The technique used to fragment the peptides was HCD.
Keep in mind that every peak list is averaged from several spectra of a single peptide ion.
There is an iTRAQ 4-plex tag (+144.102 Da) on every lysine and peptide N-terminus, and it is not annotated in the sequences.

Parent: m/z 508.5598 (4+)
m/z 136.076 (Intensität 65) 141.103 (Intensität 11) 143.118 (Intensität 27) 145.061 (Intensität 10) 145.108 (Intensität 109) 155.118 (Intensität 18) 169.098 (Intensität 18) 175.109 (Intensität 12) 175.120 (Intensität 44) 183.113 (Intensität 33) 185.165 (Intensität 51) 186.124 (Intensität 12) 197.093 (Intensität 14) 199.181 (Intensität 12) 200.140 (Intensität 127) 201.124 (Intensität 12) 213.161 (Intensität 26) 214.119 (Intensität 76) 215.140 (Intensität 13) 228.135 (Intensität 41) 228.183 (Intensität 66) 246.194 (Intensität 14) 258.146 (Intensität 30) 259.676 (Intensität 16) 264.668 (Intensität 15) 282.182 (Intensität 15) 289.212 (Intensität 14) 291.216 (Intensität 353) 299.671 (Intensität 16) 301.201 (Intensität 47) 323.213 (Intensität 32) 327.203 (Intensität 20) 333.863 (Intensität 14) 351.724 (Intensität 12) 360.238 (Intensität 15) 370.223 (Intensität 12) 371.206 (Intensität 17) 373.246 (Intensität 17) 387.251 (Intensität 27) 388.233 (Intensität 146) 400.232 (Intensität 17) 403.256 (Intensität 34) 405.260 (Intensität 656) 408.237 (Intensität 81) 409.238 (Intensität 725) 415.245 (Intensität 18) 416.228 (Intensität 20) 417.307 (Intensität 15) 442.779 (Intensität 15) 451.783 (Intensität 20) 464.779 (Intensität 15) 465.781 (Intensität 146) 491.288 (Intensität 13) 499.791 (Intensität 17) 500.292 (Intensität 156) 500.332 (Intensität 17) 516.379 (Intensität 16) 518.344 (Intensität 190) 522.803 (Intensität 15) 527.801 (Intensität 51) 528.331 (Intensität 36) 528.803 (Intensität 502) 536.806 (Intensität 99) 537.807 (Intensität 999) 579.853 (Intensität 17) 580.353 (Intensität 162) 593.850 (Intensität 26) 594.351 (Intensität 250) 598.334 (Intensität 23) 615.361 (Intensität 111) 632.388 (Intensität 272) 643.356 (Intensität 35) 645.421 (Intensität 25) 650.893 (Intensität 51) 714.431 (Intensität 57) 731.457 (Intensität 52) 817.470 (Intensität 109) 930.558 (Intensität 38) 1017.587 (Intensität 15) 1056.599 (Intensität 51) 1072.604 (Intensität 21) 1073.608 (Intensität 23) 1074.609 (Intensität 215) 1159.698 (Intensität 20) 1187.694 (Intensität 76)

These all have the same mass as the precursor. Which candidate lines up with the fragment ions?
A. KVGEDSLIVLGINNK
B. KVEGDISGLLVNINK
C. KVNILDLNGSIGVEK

Answer B: KVEGDISGLLVNINK. Matched b and y ion counts: 10 for A, 21 for B and 3 for C.

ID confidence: 99%
Fragment ions:
b8++	537.807
b5++	409.238
y2	405.260
b8-H2O++	528.803
y1	291.216
y4	632.388
b9++	594.351
b8	1074.609
y3	518.344
b7-H2O++	500.292
y2-NH3	388.233
b6++	465.781
internal NI-CO	200.140
y4-NH3	615.361
b5	817.470
cleaved tag	145.108
b9	1187.694
internal VN	214.119
y5-NH3	714.431
y5	731.457
b10++	650.893
b8-H2O	1056.599
internal LV-CO	185.165
internal NI	228.135
b6	930.558
internal IS-H2O	183.113
b3++	323.213
internal ISG	258.146
y2-H2O	387.251
internal LV	213.161
b3	645.421
a9	1159.698
internal LVN	327.203
y3-H2O	500.332
b5-H2O++	400.232
y3++	259.676
b2	516.379
b7	1017.587
b1	417.307
internal VN-CO	186.124
b4++	351.724
internal IS	201.124
internal SG	145.061